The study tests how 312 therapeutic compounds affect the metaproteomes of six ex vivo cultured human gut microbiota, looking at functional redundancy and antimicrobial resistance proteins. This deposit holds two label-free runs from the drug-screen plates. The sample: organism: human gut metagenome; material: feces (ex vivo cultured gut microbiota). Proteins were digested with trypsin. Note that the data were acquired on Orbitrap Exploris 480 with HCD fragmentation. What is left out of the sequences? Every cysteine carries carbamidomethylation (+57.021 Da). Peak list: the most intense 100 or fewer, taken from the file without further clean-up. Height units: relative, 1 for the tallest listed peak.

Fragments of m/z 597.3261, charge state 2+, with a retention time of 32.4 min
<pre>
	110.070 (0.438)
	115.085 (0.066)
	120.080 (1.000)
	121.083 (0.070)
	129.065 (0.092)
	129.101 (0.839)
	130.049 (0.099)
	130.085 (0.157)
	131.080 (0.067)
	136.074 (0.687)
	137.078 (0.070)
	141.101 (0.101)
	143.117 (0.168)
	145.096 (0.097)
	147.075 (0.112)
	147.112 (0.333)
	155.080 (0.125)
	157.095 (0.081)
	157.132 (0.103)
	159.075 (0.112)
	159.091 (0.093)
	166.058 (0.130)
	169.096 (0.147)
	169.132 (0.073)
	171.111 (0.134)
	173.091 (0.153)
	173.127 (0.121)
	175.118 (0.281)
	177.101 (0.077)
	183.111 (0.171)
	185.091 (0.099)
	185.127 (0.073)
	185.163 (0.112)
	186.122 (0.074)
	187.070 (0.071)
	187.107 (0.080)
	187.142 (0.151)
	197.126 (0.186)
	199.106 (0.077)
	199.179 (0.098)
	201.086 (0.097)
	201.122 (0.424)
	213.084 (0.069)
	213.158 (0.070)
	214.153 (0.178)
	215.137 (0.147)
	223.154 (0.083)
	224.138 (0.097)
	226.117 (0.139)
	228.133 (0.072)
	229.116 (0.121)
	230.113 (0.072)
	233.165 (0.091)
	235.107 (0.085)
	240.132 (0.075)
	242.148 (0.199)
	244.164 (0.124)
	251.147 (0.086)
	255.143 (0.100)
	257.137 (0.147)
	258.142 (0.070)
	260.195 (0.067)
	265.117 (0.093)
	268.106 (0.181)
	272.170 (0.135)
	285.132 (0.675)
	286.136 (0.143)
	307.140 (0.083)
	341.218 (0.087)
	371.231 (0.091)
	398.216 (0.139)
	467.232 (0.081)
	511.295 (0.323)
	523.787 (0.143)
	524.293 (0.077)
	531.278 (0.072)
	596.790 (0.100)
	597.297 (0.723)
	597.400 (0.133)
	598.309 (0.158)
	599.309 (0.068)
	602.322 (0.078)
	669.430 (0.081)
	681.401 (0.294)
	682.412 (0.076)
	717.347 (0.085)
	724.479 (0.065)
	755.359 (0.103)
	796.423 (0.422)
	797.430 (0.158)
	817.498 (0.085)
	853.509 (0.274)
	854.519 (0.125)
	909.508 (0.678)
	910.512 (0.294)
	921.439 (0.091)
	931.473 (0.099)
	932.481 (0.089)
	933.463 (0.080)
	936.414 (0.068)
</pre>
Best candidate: FHLDGIAPAPR [0.99]
PTMs: none
Molecular formula: C55H84N16O14
Theoretical neutral mass: 1192.6353 Da
Error: +2.0 ppm
Matched intensity: 35%
Backbone bonds with an ion: 7 of 10
Precursor neutral mass: 1192.638 Da
Cleavage: one end was not made by the enzyme
Fragment annotation:
y1: 175.118
y2: 272.170
y5: 511.295
y7: 681.401
y8: 796.423
y9: 909.508
y10^2: 523.787
b2: 285.132
b3: 398.216
y2-NH3: 255.143
a2: 257.137
internal-APA: 240.132
internal-GIA: 242.148
internal-LDG: 286.136
immonium H: 110.070
immonium F: 120.080
immonium F iso1: 121.083
y10^2 iso1: 524.293
y8 iso1: 797.430
y9 iso1: 910.512